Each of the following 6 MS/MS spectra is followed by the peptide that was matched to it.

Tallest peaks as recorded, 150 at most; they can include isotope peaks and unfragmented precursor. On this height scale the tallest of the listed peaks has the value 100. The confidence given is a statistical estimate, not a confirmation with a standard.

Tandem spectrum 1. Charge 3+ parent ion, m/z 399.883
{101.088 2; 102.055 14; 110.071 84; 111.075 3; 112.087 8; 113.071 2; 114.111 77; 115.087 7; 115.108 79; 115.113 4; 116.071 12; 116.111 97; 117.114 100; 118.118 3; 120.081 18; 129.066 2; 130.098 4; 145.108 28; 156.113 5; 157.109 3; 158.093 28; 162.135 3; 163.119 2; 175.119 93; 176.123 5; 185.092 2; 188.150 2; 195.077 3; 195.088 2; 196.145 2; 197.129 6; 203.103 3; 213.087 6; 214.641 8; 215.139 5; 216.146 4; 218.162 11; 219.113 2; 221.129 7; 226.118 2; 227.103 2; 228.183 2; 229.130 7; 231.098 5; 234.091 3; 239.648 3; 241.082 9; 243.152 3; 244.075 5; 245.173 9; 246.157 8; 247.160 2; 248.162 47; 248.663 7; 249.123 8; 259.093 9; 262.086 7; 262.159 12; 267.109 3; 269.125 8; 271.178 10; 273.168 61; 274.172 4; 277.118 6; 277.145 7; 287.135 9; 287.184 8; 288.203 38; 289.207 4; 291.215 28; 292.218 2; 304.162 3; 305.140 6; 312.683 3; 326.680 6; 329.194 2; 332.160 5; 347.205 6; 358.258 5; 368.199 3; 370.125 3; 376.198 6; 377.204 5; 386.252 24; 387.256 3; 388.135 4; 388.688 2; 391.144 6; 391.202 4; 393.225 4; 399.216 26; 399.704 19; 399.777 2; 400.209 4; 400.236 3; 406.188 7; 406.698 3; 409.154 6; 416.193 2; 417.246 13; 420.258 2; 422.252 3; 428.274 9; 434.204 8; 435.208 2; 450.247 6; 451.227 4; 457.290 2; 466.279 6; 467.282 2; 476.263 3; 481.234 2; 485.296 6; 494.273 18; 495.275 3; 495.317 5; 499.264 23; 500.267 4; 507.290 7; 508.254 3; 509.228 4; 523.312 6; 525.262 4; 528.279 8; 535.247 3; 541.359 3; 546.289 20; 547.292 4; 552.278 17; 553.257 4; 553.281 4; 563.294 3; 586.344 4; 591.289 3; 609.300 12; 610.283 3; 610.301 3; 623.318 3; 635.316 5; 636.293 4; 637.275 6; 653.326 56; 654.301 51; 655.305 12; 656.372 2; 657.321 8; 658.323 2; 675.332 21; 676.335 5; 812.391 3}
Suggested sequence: [iTRAQ4plex]-QIHEEEIR (prob. 0.99)
Formula: C48[13C]3H84N15[15N]O17
Fragment ions: reporter ion (117.114), reporter ion (116.111), y1 (175.119), Imm-H (110.071), reporter ion (115.108), reporter ion (114.111), b1 (273.168), y2 (288.203), y1-NH3 (158.093), intact tag (145.108), b2 (386.252), y5 (675.332), y4 (546.289), Imm-E (102.055), y3 (417.246), b3²⁺ (262.159), y2-NH3 (271.178), int(EE) (259.093), a1 (245.173), int(EE-H2O) (241.082), Imm-R-NH3 (112.087), y5-H2O (657.321), y4-H2O (528.279), b4²⁺ (326.680), b3 (523.312), a2 (358.258), a3 (495.317), y5 M+1 (676.335), int(EE-CO) (231.098), y1 M+1 (176.123), b5²⁺ (391.202), b1 M+1 (274.172), int(EEE) (388.135), y4 M+1 (547.292), y2 M+1 (289.207), reporter ion (115.113), int(EEE-H2O) (370.125), y1-H2O (157.109), Imm-H M+1 (111.075), b2 M+1 (387.256), y6 (812.391), int(HE) (267.109), reporter ion M+1 (118.118), y6²⁺ (406.698), y5-H2O M+1 (658.323)

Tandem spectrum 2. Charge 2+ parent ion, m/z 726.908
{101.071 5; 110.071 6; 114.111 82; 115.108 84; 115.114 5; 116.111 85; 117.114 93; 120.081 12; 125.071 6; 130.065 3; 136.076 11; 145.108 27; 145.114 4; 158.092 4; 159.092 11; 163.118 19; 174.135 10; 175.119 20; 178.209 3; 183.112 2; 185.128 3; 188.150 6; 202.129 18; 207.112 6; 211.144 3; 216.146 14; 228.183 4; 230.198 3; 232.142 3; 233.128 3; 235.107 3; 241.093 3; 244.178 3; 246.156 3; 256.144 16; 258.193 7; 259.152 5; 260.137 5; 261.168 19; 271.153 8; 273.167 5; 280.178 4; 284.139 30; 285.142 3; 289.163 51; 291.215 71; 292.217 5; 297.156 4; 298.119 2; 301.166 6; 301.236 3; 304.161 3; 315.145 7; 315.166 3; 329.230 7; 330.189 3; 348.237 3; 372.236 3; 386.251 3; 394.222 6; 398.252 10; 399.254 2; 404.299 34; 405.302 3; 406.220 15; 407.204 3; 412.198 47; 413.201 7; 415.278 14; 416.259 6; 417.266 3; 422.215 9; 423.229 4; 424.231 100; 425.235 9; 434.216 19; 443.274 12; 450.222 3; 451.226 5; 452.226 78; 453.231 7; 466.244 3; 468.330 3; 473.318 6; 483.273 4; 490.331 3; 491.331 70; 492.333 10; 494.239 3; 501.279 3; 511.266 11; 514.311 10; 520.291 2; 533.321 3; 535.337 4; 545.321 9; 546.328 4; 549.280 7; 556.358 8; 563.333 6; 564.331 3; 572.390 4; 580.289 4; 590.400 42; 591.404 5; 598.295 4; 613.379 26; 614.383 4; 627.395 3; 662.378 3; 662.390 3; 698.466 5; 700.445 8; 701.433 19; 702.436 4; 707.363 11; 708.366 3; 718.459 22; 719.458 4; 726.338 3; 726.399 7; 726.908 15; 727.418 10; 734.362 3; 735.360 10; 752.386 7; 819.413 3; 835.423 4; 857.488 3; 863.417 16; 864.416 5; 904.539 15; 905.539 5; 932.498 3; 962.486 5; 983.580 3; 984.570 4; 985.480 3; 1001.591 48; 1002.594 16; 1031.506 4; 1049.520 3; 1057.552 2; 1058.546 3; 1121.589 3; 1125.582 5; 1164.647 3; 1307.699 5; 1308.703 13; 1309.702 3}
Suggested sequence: [iTRAQ4plex]-GSYPWQVSLK[iTRAQ4plex] (prob. 0.99)
Formula: C63[13C]6H105N15[15N]2O17
Fragment ions: a3 (424.231), reporter ion (117.114), reporter ion (116.111), reporter ion (115.108), reporter ion (114.111), b3 (452.226), y1 (291.215), y3 (491.331), b2 (289.163), y7 (1001.591), int(PWQ) (412.198), y4 (590.400), y2 (404.299), int(PW) (284.139), intact tag (145.108), y5 (718.459), y5-NH3 (701.433), a2 (261.168), b3-H2O (434.216), b1 (202.129), y7 M+1 (1002.594), int(PW-CO) (256.144), b6 (863.417), y6 (904.539), precursor²⁺ (726.908), a5 (707.363), Imm-W (159.092), int(PWQV) (511.266), Imm-Y (136.076), a1 (174.135), b5 (735.360), y3 M+1 (492.333), a3 M+1 (425.235), b2-H2O (271.153), y5-H2O (700.445), int(WQ) (315.145), b4 (549.280), b3 M+1 (453.231), int(PWQ) M+1 (413.201), y3-H2O (473.318), y4 M+1 (591.404), Imm-Q (101.071), y6 M+1 (905.539), b6 M+1 (864.416), b7 (962.486), reporter ion (115.114), y1 M+1 (292.217), a6 (835.423), y5 M+1 (719.458), y5-NH3 M+1 (702.436), b8-H2O (1031.506), int(PWQVS) (598.295), int(QVS-H2O) (297.156), y7-NH3 (984.570), y4-H2O (572.390), int(PW) M+1 (285.142), y2 M+1 (405.302), a5 M+1 (708.366), int(QVS) (315.166), y7-H2O (983.580), y8 (1164.647), b8 (1049.520)

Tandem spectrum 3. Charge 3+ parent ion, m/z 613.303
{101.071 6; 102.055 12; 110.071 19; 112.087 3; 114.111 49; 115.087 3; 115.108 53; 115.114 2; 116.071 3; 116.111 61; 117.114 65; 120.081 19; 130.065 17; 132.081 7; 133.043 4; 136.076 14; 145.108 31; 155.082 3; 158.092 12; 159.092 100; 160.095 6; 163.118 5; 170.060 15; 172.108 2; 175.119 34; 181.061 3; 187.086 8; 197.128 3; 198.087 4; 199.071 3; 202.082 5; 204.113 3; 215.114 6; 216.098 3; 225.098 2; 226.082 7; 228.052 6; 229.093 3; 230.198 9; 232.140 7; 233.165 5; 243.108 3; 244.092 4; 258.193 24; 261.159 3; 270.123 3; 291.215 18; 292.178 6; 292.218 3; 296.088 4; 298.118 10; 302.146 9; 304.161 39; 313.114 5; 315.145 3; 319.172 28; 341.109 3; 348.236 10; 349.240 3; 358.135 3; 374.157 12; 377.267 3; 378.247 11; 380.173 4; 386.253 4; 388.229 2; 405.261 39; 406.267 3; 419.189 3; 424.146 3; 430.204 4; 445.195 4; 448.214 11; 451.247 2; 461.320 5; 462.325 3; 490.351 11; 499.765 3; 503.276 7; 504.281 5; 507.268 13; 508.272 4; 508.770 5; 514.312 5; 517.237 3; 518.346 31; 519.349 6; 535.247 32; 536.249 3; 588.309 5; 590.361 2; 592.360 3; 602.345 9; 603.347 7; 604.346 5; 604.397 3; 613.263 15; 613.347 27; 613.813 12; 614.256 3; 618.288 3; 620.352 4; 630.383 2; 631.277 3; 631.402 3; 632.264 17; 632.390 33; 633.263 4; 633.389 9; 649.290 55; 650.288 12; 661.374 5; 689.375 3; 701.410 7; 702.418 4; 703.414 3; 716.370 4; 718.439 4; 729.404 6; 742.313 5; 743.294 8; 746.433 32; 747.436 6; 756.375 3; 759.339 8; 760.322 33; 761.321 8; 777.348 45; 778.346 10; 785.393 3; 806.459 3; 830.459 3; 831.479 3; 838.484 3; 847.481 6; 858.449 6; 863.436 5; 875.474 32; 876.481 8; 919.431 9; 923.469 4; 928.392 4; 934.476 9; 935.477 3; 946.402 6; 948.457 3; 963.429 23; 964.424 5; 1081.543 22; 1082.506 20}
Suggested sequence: [iTRAQ4plex]-IFINNEWQNSESGR (prob. 0.99)
Formula: C77[13C]3H120N23[15N]O26
Fragment ions: Imm-W (159.092), reporter ion (117.114), reporter ion (116.111), y6 (649.290), reporter ion (115.108), reporter ion (114.111), y7 (777.348), b2 (405.261), y1 (175.119), y7-NH3 (760.322), b4 (632.390), b6 (875.474), b5 (746.433), y5 (535.247), intact tag (145.108), b3 (518.346), y3 (319.172), b1 (258.193), y8 (963.429), Imm-F (120.081), y6-NH3 (632.264), y6 M+1 (650.288), Imm-E (102.055), y1-NH3 (158.092), y4 (448.214), a3 (490.351), y7 M+1 (778.346), a1 (230.198), y3-NH3 (302.146), b4 M+1 (633.389), y7-H2O (759.339), y7-NH3 M+1 (761.321), b6 M+1 (876.481), y2 (232.140), int(NE-H2O) (226.082), y2-NH3 (215.114), Imm-Q (101.071), b5-NH3 (729.404), a6 (847.481), b3 M+1 (519.349), b6-NH3 (858.449), Imm-W M+1 (160.095), b5 M+1 (747.436), y8-NH3 (946.402), y8 M+1 (964.424), int(NS) (202.082), int(FI-CO) (233.165), y7-H2O²⁺ (380.173), a5 (718.439), y6-NH3 M+1 (633.263), int(NE) (244.092), y4-H2O (430.204), b2 M+1 (406.267), a2 (377.267), y4-NH3²⁺ (216.098), y5 M+1 (536.249), int(FI) (261.159), y6-H2O (631.277), int(WQ) (315.145), a4 (604.397), Imm-R-NH3 (112.087), y5-H2O (517.237), int(QN) (243.108), int(NN) (229.093), int(NNE) (358.135), reporter ion (115.114)

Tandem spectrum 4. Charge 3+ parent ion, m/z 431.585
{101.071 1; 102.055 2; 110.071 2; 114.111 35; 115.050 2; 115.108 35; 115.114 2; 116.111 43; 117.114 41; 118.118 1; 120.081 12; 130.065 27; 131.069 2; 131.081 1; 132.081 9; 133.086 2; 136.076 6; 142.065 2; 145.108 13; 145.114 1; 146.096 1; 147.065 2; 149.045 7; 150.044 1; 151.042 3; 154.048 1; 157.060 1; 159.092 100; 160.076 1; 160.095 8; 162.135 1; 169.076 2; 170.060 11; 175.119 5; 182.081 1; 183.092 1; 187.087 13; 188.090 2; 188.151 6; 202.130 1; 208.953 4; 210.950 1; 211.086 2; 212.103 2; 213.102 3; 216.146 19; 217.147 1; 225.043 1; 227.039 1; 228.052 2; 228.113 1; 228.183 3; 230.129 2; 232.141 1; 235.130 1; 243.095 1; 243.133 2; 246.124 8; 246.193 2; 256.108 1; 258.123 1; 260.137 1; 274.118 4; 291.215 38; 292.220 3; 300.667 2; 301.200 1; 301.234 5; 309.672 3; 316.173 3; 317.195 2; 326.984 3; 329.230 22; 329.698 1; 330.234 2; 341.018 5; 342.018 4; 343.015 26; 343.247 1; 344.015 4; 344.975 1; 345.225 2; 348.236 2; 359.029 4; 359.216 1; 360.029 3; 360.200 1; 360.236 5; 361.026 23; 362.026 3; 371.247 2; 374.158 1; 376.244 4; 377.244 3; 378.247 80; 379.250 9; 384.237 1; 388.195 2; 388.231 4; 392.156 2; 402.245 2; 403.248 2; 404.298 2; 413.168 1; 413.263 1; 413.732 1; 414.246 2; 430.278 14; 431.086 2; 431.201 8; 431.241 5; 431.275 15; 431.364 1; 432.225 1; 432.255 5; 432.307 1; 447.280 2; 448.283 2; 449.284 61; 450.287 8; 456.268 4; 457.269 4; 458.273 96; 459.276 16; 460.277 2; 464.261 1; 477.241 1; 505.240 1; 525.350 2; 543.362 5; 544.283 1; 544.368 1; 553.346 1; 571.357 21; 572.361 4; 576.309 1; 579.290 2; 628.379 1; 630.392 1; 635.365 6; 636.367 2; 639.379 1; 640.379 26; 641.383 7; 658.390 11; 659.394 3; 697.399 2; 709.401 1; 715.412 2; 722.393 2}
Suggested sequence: [iTRAQ4plex]-ALEISWASK[iTRAQ4plex] (prob. 0.99)
Formula: C54[13C]6H97N13[15N]2O16
Fragment ions: Imm-W (159.092), b3 (458.273), y2 (378.247), y3 (449.284), reporter ion (116.111), reporter ion (117.114), y1 (291.215), reporter ion (114.111), reporter ion (115.108), b5-H2O (640.379), b2 (329.230), b4 (571.357), b1 (216.146), b3 M+1 (459.276), y3-H2O (431.275), intact tag (145.108), b5 (658.390), y2 M+1 (379.250), y3 M+1 (450.287), int(SW-CO) (246.124), Imm-W M+1 (160.095), b5-H2O M+1 (641.383), a1 (188.151), y4 (635.365), a4 (543.362), a2 (301.234), y2-H2O (360.236), int(SW) (274.118), b4 M+1 (572.361), b5 M+1 (659.394), y4-NH3²⁺ (309.672), y1 M+1 (292.220), b2 M+1 (330.234), reporter ion (115.114), y4 M+1 (636.367), y5 (722.393), int(WA-CO) (230.129), Imm-E (102.055), int(LE) (243.133), b3 M+2 (460.277), int(SW-H2O) (256.108), a5 (630.392), int(WA) (258.123), reporter ion M+1 (118.118), a4 M+1 (544.368), b1 M+1 (217.147), b4-H2O (553.346)

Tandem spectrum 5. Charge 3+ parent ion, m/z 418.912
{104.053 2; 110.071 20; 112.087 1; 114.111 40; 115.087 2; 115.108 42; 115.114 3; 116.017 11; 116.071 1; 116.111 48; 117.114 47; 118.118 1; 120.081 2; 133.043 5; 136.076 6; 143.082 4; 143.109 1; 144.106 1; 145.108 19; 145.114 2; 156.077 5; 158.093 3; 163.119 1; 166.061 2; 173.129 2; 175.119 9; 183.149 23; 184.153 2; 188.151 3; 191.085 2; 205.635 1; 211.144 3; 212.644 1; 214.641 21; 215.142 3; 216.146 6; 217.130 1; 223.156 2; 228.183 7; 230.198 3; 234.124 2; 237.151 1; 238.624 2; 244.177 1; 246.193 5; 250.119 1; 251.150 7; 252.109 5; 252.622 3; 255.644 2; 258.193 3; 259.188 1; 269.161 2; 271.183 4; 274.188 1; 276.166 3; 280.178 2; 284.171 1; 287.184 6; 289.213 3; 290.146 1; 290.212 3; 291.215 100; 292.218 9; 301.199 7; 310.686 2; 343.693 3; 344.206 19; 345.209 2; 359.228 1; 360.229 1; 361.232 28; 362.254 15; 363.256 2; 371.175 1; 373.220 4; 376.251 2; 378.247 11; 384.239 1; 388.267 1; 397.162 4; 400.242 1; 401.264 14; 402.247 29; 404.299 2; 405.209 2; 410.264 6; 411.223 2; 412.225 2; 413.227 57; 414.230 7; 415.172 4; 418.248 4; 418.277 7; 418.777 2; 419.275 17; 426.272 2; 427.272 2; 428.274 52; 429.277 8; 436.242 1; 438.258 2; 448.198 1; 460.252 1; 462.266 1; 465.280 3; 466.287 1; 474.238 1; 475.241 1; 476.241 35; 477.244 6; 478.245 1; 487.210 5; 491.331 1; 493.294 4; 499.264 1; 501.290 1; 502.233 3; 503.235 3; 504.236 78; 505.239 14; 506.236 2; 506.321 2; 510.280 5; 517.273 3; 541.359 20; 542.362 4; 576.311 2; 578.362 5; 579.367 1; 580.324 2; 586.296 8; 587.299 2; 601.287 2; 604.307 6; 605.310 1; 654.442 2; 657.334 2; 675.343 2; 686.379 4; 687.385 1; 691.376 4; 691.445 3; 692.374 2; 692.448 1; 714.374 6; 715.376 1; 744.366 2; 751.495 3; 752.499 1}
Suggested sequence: [iTRAQ4plex]-AAGC[Carbamidomethyl]PILHK[iTRAQ4plex] (prob. 0.99)
Formula: C50[13C]6H95N15[15N]2O13S
Fragment ions: y1 (291.215), b4 (504.236), y2 (428.274), reporter ion (116.111), reporter ion (117.114), reporter ion (115.108), reporter ion (114.111), a4 (476.241), int(PI-CO) (183.149), y2²⁺ (214.641), y3 (541.359), Imm-H (110.071), intact tag (145.108), b3 (344.206), b4 M+1 (505.239), y1 M+1 (292.218), y2 M+1 (429.277), int(LH) (251.150), y2-H2O (410.264), a4 M+1 (477.244), b2 (287.184), b1 (216.146), b6 (714.374), Imm-C(cam) (133.043), a6 (686.379), y3 M+1 (542.362), y3²⁺ (271.183), a1 (188.151), y2²⁺ M+1 (215.142), y5 (751.495), reporter ion (115.114), int(PI) (211.144), int(PI-CO) M+1 (184.153), y4 (654.442), b3 M+1 (345.209), y5²⁺ (376.251), int(LH-CO) (223.156), b5 (601.287), y1-NH3 (274.188), b6 M+1 (715.376), reporter ion M+1 (118.118), a4 M+2 (478.245), a6 M+1 (687.385), y5 M+1 (752.499), a2 (259.188), int(C[Carbamidomethyl]PI) (371.175)

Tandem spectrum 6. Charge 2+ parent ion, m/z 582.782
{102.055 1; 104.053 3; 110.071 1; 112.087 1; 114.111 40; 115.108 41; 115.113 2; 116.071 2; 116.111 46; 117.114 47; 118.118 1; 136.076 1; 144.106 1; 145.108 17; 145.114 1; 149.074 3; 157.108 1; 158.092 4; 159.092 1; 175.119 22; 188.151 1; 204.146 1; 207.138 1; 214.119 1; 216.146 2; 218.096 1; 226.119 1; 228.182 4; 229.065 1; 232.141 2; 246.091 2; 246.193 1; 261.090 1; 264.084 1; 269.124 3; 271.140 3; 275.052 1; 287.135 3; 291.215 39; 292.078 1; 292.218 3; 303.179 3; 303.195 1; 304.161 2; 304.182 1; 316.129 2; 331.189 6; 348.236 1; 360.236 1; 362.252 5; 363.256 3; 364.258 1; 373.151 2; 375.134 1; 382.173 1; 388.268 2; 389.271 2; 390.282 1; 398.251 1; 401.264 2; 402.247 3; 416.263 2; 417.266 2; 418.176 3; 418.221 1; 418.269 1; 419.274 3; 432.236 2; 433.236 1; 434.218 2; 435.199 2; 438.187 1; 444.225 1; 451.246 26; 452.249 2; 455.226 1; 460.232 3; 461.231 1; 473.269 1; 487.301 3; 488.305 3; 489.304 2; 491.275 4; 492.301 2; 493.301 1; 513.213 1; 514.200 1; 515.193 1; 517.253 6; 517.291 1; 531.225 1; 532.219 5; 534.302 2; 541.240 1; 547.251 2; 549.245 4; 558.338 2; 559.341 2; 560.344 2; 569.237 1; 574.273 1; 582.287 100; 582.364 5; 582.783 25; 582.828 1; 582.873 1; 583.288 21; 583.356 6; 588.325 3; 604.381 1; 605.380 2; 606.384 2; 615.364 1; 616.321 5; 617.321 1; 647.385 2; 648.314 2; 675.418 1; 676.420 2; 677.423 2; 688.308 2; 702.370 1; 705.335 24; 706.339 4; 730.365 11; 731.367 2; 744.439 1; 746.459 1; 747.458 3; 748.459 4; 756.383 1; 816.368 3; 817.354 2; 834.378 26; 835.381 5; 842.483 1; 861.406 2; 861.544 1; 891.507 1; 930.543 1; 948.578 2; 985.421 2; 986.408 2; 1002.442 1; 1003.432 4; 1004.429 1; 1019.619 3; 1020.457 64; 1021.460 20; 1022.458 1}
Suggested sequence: [iTRAQ4plex]-WEGVNMER (prob. 0.99)
Formula: C47[13C]3H77N14[15N]O15S
Fragment ions: reporter ion (117.114), reporter ion (116.111), reporter ion (115.108), reporter ion (114.111), y7 (834.378), precursor²⁺ (582.783), y6 (705.335), y1 (175.119), precursor²⁺ M+1 (583.288), intact tag (145.108), b5 (730.365), b3 (517.253), b1 (331.189), y7 M+1 (835.381), y4-NH3 (532.219), b4 (616.321), y6 M+1 (706.339), y1-NH3 (158.092), y4 (549.245), y7-H2O (816.368), b2 (460.232), y2-NH3 (287.135), a4 (588.325), Imm-M (104.053), int(GVN) (271.140), y3-NH3 (418.176), b5 M+1 (731.367), b6 (861.406), y3 (435.199), y5 (648.314), y6-NH3 (688.308), reporter ion (115.113), y2 (304.161), y7-NH3 (817.354), a2 (432.236), int(NME) (375.134), b2 M+1 (461.231), a1 (303.195), Imm-R-NH3 (112.087), Imm-W (159.092), Imm-E (102.055), a5 (702.370), y1-H2O (157.108), reporter ion M+1 (118.118), b4 M+1 (617.321), precursor-NH3²⁺ (574.273)

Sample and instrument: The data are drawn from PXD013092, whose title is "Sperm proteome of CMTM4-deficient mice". This one is from Mus musculus. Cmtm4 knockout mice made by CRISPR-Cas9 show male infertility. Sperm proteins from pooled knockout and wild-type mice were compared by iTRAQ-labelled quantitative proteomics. Enzyme: trypsin. The data come from Q Exactive.